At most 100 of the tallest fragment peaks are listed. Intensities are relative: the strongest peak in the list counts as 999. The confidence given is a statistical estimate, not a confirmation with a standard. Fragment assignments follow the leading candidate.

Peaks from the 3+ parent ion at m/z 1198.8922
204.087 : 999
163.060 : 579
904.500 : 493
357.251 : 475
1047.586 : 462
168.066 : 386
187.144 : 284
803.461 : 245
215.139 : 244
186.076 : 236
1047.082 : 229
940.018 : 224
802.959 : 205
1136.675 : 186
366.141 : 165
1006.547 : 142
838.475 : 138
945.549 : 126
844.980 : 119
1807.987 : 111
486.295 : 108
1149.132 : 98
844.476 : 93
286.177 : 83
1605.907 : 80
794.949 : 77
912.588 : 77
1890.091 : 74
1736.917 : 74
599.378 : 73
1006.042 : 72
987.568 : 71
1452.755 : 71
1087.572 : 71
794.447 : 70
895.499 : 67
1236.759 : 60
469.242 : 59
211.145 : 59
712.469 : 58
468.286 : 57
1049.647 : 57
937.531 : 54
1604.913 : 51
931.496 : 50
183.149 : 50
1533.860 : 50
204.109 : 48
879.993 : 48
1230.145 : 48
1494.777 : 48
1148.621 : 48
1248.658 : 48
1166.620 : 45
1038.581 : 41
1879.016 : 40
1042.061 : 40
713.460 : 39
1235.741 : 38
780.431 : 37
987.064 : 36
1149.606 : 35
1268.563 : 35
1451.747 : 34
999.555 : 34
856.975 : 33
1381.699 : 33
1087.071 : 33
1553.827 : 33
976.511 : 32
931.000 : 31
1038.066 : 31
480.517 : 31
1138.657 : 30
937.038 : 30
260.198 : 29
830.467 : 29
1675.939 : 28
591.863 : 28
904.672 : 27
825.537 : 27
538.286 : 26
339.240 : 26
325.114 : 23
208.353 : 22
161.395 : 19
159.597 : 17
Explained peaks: 260.198 y2 +LK | 357.251 y3 +P | 486.295 y4 +E | 599.378 y5 +L | 712.469 y6 +I | 825.537 y7 +I | 1604.913 y15 | 802.959 y15++ | 1675.939 y16 +A | 838.475 y16++ | 215.139 b2 +TI | 286.177 b3 +A | 339.240 y3-H2O | 468.286 y4-H2O | 794.447 y15-NH3++ | 187.144 a2 | 168.066 HexNAc-2H2O oxonium | 186.076 HexNAc-H2O oxonium | 204.087 HexNAc oxonium | 366.141 HexHexNAc oxonium | 945.549 Y0++ | 1047.082 Y1++ | 1148.621 Y2++ | 1890.091 Y0 | 183.149 internal PL-CO | 211.145 internal PL | 794.949 y15-NH3++ 13C | 803.461 y15++ 13C | 1047.586 Y1++ 13C | 1149.132 Y2++ 13C | 1605.907 y15 13C
Best hit: TIAPGSN(HexNAc2Hex8)VSHTIILEPLK selected as M+2 (0.90)
Molecular formula: C149H250N24O76
Theoretical neutral mass: 3591.6436 Da
Measured neutral mass: 3593.655 Da (M+2 peak)
Order taken from the database: T1-I2, P4-T11, L17-K18

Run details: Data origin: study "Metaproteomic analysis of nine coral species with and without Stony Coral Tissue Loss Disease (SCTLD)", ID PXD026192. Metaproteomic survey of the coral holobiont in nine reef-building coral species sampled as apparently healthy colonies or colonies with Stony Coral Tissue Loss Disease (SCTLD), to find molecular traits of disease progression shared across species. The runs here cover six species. Recorded for this sample: organism: Meandrina meandrites; material: coral nubbin (tissue with skeleton). Proteolysis: trypsin. Instrument used: Orbitrap Fusion Lumos.